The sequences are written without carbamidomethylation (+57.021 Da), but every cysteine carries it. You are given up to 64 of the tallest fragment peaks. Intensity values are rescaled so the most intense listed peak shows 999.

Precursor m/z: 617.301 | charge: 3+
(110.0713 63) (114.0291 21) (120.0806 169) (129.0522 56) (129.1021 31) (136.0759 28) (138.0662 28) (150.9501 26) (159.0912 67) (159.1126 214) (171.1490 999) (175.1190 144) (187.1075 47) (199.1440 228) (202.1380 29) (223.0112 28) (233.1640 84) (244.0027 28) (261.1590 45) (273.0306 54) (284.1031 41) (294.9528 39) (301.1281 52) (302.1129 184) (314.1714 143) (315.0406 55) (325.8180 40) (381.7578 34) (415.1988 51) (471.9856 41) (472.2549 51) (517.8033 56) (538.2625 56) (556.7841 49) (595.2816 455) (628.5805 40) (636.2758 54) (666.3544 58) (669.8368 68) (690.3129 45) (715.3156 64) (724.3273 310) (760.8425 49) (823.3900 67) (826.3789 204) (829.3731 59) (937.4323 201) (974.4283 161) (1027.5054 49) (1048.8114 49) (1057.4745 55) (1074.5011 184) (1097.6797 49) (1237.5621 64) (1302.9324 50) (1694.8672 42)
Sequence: VVDWLYHNVEGFTDR
Estimated probability: 0.99
Other possibilities: nothing close
Bonds covered: 10 of 14 | Organism: Homo sapiens | Order not fixed by the main ion series: W4-L5, F12-D14
Assigned peaks: 110.0713: Imm-H | 120.0806: Imm-F | 136.0759: Imm-Y | 159.0912: Imm-W | 171.1490: a2+ | 175.1190: y1+ | 199.1440: b2+ | 301.1281: YH internal | 302.1129: DW internal | 314.1714: b3+ | 415.1988: DWL internal | 538.2625: y4+ | 595.2816: y5+ | 724.3273: y6+ | 823.3900: y7+ | 826.3789: y13++ | 937.4323: y8+ | 1027.5054: b8+ | 1057.4745: y9-NH3+ | 1074.5011: y9+ | 1237.5621: y10+

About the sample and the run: The origin of the sample is Homo sapiens. Frag. method: HCD.